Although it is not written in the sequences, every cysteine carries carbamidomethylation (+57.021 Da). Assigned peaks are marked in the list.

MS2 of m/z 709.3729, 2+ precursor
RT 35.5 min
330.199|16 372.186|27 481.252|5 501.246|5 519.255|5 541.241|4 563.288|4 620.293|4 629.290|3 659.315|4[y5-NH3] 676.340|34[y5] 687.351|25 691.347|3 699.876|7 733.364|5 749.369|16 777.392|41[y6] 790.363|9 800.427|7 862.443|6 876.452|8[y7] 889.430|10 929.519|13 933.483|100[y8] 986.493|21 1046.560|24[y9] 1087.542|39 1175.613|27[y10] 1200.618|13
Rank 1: LEEIGVTPEQFR
Conf.: 99%
Other candidates: none found
Formula: C63H100N16O21; Calculated mass: 1416.7249 Da; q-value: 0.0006

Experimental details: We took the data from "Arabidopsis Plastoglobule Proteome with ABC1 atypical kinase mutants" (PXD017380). In terms of species, the sample is from Arabidopsis thaliana. Experimental condition: strain: Col-0; time: 2.5 weeks growth; medium: soil, 16 hour photoperiod. The digesting enzyme was trypsin. The measurements were made on Q Exactive.